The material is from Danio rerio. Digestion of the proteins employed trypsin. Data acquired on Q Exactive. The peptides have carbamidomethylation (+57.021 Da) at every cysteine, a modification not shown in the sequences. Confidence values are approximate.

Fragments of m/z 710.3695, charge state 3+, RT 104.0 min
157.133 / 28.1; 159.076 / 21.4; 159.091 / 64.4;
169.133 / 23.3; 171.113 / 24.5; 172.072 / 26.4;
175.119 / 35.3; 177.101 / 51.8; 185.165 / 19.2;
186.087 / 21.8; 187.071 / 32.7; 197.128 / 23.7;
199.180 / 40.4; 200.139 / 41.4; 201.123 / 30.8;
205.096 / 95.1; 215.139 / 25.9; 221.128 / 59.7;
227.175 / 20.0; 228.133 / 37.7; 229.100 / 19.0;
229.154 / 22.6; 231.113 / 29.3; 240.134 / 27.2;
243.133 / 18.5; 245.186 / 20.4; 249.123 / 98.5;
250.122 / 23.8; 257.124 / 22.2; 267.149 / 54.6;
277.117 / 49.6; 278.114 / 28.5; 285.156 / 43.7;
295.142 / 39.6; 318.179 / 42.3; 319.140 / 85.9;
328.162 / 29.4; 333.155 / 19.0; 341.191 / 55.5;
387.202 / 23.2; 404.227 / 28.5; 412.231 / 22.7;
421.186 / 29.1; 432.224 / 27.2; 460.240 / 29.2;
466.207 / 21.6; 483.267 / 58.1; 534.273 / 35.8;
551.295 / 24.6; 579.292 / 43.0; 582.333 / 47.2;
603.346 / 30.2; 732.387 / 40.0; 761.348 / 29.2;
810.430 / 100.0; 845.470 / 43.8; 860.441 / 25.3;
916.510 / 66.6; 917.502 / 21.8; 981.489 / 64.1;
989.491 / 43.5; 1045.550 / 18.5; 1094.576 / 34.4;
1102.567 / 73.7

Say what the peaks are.
341.191 y3, 412.231 y4, 483.267 y5, 582.333 y6, 810.430 y8, 981.489 y10, 1094.576 y11, 205.096 b2, 319.140 b3, 432.224 b4, 177.101 a2, 404.227 a4, 257.124 int. NAA, 285.156 int. GNL, 328.162 int. NAAA

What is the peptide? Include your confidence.
FGNLYNAAAILGNPMVAAHGK, high, 99%
Probably mixed in: FGLGEALESEIVR (2+, m/z 710.38): 175.119 y1, 318.179 b3, 603.346 y5, 732.387 y6, 845.470 y7, 916.510 y8, 1045.550 y9, 1102.567 y10